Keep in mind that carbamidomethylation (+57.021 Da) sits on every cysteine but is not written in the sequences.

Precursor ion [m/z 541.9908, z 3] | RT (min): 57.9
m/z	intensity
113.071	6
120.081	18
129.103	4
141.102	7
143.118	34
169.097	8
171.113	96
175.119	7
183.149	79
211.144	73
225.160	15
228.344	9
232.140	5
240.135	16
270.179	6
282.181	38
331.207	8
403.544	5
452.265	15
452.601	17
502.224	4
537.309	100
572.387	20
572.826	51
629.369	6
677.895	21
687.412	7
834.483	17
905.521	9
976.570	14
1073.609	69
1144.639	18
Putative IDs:
1) VAVPLAPAAFDKLVGR, 99%
Modified residues: none | Intensity explained: 93% | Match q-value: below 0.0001 | Source protein: Beta-lactamase family protein (CCNA_03603, A0A0H3CDJ1) | Residues: 382-397 | Taxon: Caulobacter vibrioides | Precursor neutral mass: 1622.951 Da | Stretches of unproven order: V1-A2, P7-A8, K12-L13
Assigned peaks: y1+ +R (175.119), y2+ +G (232.140), y3+ +V (331.207), y5+ +KL (572.387), y6+ +D (687.412), y7+ +F (834.483), y8+ +A (905.521), y10+ +PA (1073.609), y10++ (537.309), y11+ +A (1144.639), y11++ (572.826), y12++ +L (629.369), y13++ +P (677.895), y13+++ (452.265), b2+ +VA (171.113), b3+ +V (270.179), a2+ (143.118), AP-CO internal (141.102), AP internal (169.097), PL-CO internal (183.149), PL internal (211.144), APA internal (240.135), PLA internal (282.181), imm. F (120.081), y13+++ isotope (452.601)

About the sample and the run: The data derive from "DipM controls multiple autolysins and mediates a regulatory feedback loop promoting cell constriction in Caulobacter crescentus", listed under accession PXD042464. Organism of origin: Caulobacter vibrioides. Digestion: trypsin. Instrument and fragmentation method: Q Exactive Plus, HCD.